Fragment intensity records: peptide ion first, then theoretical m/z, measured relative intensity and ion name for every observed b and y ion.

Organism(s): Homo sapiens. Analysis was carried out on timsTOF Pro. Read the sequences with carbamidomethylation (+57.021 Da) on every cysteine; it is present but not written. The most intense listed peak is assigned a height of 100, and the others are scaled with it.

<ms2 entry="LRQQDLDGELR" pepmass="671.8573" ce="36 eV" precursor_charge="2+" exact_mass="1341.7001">
<moz>1168.5957 1073.5222 1055.5116 926.4690 869.4476 817.4050 754.4206 641.3365 589.2940 474.2671 288.2030</moz>
<intensity>48.4 73.4 68.8 62.5 63.3 51.6 47.7 46.1 100.0 83.6 78.9</intensity>
<label>"b10" "y9" "b9" "b8" "b7" "y7" "b6" "b5" "y5" "y4" "y2"</label>
</ms2>

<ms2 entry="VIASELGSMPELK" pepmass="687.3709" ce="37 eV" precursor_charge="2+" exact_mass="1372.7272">
<moz>1161.5820 1114.5449 1090.5449 1003.5129 874.4703 761.3862 704.3647 486.2922 389.2395 371.2289 260.1969</moz>
<intensity>62.9 49.0 37.1 22.0 39.6 44.7 42.8 100.0 49.0 54.1 49.0</intensity>
<label>"y11" "b11" "y10" "y9" "y8" "y7" "y6" "y4" "y3" "b4" "y2"</label>
</ms2>

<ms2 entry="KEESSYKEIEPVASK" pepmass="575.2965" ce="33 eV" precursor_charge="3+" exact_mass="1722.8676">
<moz>1000.5673 981.4524 872.4724 789.3883 743.4298 669.3510 630.3457 547.7719 501.3031</moz>
<intensity>70.2 24.5 72.4 77.6 59.6 86.2 85.1 100.0 66.0</intensity>
<label>"y9" "b8" "y8" "b14^2+" "y7" "y12^2+" "y6" "b9^2+" "y5"</label>
</ms2>

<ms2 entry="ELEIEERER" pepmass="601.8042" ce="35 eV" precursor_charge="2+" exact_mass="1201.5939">
<moz>1028.4895 960.4745 831.4319 718.3478 589.3052 485.2606 372.1765 304.1616 243.1339</moz>
<intensity>21.5 38.7 37.6 21.5 33.2 35.9 100.0 77.3 26.5</intensity>
<label>"b8" "y7" "y6" "y5" "y4" "b4" "b3" "y2" "b2"</label>
</ms2>

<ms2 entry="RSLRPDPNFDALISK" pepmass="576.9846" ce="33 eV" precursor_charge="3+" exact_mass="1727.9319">
<moz>1004.5411 743.4066 725.4053 691.8624 635.3204 599.8018 542.2883 411.7327 363.2063</moz>
<intensity>41.2 69.1 45.6 100.0 14.0 83.8 89.0 78.7 57.4</intensity>
<label>"y9" "y13^2+" "b6" "b12^2+" "b11^2+" "b10^2+" "b9^2+" "b7^2+" "b6^2+"</label>
</ms2>

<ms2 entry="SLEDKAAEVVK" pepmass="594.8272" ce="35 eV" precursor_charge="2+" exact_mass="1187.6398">
<moz>1042.5415 988.5309 943.4731 859.4883 844.4047 744.4614 715.3621 644.3250 616.3665 545.3293 474.2922 345.2496 330.1660 246.1812</moz>
<intensity>34.8 52.9 47.1 38.4 31.2 58.0 33.3 42.0 77.5 65.2 100.0 42.7 65.2 60.2</intensity>
<label>"b10" "y9" "b9" "y8" "b8" "y7" "b7" "b6" "y6" "y5" "y4" "y3" "b3" "y2"</label>
</ms2>

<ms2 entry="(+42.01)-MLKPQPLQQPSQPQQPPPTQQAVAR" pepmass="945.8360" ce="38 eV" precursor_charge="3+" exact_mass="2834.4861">
<moz>1545.8132 1418.7461 1211.1353 1162.6089 1106.6027 1064.5847 978.5441 967.5320 934.9880 929.4819 886.4616 850.4855 709.8766 709.3810 640.3487 544.3202 532.7960</moz>
<intensity>8.0 29.5 83.9 39.3 32.2 9.8 31.2 44.7 47.3 87.5 47.3 68.8 100.0 58.9 20.5 42.8 88.4</intensity>
<label>"y14" "b12" "y22^2+" "y21^2+" "b9" "y10" "b8" "y9" "b16^2+" "y17^2+" "b15^2+" "b7" "b12^2+" "y13^2+" "b5" "y5" "y10^2+"</label>
</ms2>